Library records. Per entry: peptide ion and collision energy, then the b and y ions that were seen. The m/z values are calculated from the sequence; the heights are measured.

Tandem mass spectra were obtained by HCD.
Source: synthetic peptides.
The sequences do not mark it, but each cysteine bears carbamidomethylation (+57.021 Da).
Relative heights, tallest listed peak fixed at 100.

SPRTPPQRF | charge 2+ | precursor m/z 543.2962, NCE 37
m/z 166.086 intensidad 13 <y1>
m/z 270.150 intensidad 20 <b5++>
m/z 318.677 intensidad 7 <b6++>
m/z 322.679 intensidad 13 <y5++>
m/z 341.193 intensidad 27 <b3>
m/z 442.241 intensidad 27 <b4>
m/z 451.254 intensidad 13 <y7++>
m/z 460.757 intensidad 40 <b8++>
m/z 499.780 intensidad 20 <y8++>
m/z 547.299 intensidad 13 <y4>
m/z 644.352 intensidad 100 <y5>
m/z 745.399 intensidad 47 <y6>
m/z 764.405 intensidad 27 <b7>

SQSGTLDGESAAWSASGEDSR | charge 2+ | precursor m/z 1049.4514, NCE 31
m/z 175.119 intensidad 11 <y1>
m/z 216.098 intensidad 39 <b2>
m/z 262.151 intensidad 72 <y2>
m/z 303.130 intensidad 11 <b3>
m/z 360.151 intensidad 7 <b4>
m/z 377.178 intensidad 20 <y3>
m/z 563.242 intensidad 26 <y5>
m/z 650.274 intensidad 43 <y6>
m/z 689.310 intensidad 6 <b7>
m/z 721.311 intensidad 35 <y7>
m/z 746.332 intensidad 6 <b8>
m/z 808.343 intensidad 100 <y8>
m/z 994.422 intensidad 84 <y9>
m/z 1065.460 intensidad 66 <y10>
m/z 1136.497 intensidad 34 <y11>
m/z 1223.529 intensidad 72 <y12>
m/z 1352.571 intensidad 15 <y13>
m/z 1409.593 intensidad 72 <y14>
m/z 1524.620 intensidad 57 <y15>
m/z 1637.704 intensidad 21 <y16>
m/z 1738.751 intensidad 7 <y17>
m/z 1795.773 intensidad 5 <y18>
m/z 1882.805 intensidad 9 <y19>

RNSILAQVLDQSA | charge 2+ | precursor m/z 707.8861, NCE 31
m/z 177.087 intensidad 23 <y2>
m/z 271.151 intensidad 2 <b2>
m/z 305.146 intensidad 15 <y3>
m/z 328.198 intensidad 18 <b6++>
m/z 358.183 intensidad 5 <b3>
m/z 392.227 intensidad 26 <b7++>
m/z 420.173 intensidad 9 <y4>
m/z 441.761 intensidad 47 <b8++>
m/z 471.267 intensidad 24 <b4>
m/z 498.303 intensidad 9 <b9++>
m/z 533.257 intensidad 9 <y5>
m/z 555.817 intensidad 4 <b10++>
m/z 584.352 intensidad 48 <b5>
m/z 619.846 intensidad 1 <b11++>
m/z 632.325 intensidad 6 <y6>
m/z 655.389 intensidad 42 <b6>
m/z 663.362 intensidad 21 <b12++>
m/z 760.384 intensidad 3 <y7>
m/z 783.447 intensidad 100 <b7>
m/z 831.421 intensidad 2 <y8>
m/z 882.516 intensidad 91 <b8>
m/z 944.505 intensidad 1 <y9>
m/z 995.600 intensidad 71 <b9>
m/z 1110.627 intensidad 51 <b10>
m/z 1238.685 intensidad 13 <b11>

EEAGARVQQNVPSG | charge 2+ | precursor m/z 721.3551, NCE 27
m/z 163.071 intensidad 2 <y2>
m/z 259.092 intensidad 3 <b2>
m/z 260.124 intensidad 100 <y3>
m/z 359.193 intensidad 3 <y4>
m/z 485.241 intensidad 2 <b9++>
m/z 542.263 intensidad 15 <b10++>
m/z 591.797 intensidad 12 <b11++>
m/z 614.289 intensidad 1 <b6>
m/z 640.323 intensidad 1 <b12++>
m/z 713.358 intensidad 2 <b7>
m/z 841.416 intensidad 4 <b8>
m/z 969.475 intensidad 3 <b9>
m/z 1083.518 intensidad 8 <b10>
m/z 1182.586 intensidad 61 <b11>

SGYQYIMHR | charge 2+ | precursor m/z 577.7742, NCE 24
m/z 145.061 intensidad 3 <b2>
m/z 175.119 intensidad 22 <y1>
m/z 308.124 intensidad 25 <b3>
m/z 312.178 intensidad 25 <y2>
m/z 424.216 intensidad 20 <y6++>
m/z 436.183 intensidad 24 <b4>
m/z 443.218 intensidad 57 <y3>
m/z 505.747 intensidad 44 <y7++>
m/z 534.258 intensidad 22 <y8++>
m/z 556.302 intensidad 57 <y4>
m/z 599.246 intensidad 22 <b5>
m/z 712.330 intensidad 12 <b6>
m/z 719.366 intensidad 100 <y5>
m/z 843.371 intensidad 4 <b7>
m/z 847.424 intensidad 49 <y6>
m/z 980.429 intensidad 10 <b8>
m/z 1010.488 intensidad 3 <y7>

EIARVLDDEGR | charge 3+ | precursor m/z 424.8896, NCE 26
m/z 175.119 intensidad 3 <y1>
m/z 232.140 intensidad 20 <y2>
m/z 238.609 intensidad 2 <y4++>
m/z 243.134 intensidad 2 <b2>
m/z 296.122 intensidad 3 <y5++>
m/z 352.664 intensidad 1 <y6++>
m/z 361.183 intensidad 28 <y3>
m/z 476.210 intensidad 34 <y4>
m/z 480.249 intensidad 16 <y8++>
m/z 515.767 intensidad 71 <y9++>
m/z 569.341 intensidad 2 <b5>
m/z 572.309 intensidad 7 <y10++>
m/z 591.237 intensidad 100 <y5>
m/z 704.321 intensidad 9 <y6>
m/z 803.389 intensidad 3 <y7>